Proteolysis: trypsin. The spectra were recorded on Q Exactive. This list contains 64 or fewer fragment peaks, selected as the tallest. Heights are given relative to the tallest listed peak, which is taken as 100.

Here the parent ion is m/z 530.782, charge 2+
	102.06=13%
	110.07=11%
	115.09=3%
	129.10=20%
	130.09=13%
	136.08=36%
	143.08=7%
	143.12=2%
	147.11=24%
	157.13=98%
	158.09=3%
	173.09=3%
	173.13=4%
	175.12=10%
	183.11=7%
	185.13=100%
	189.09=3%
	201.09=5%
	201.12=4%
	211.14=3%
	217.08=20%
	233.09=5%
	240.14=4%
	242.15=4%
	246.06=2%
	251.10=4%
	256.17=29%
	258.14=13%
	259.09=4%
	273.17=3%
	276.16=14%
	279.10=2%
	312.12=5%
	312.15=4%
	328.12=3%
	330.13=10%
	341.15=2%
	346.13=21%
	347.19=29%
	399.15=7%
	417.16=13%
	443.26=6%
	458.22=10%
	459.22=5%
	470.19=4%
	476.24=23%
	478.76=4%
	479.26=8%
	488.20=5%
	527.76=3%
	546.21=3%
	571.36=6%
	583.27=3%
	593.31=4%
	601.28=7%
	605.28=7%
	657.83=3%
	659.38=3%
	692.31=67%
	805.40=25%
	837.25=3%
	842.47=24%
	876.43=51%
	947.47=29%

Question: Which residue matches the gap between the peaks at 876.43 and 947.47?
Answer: Taking the difference yields 71.04, in agreement with alanine (A), residue mass 71.04.

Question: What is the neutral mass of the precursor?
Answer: From (m/z − 1.00728) × 2 we get 1059.549 Da.

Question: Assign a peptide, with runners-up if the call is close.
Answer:
1. IAALSEEAEK | 0.99

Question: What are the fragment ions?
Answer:
imm(E)	102.06
internal AA-CO	115.09
y1-H2O	129.10
y1-NH3	130.09
internal AA	143.08
y1	147.11
a2	157.13
internal EA-CO	173.09
internal LS-CO	173.13
internal LS-H2O	183.11
b2	185.13
internal SE-CO	189.09
internal EA	201.09
internal LS	201.12
internal SE	217.08
b3	256.17
y2-H2O	258.14
internal EE	259.09
y2	276.16
internal EEA-H2O	312.12
internal SEE-H2O	328.12
internal EEA	330.13
internal SEE	346.13
y3	347.19
internal SEEA	417.16
y4-H2O	458.22
y4-NH3	459.22
y4	476.24
y5	605.28
y6	692.31
y7	805.40
y8	876.43
y9	947.47

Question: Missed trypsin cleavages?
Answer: Missed sites: 0.

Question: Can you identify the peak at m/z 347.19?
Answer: The ion at m/z 347.19 is y3, corresponding to the last 3 residues (AEK), charge 1+.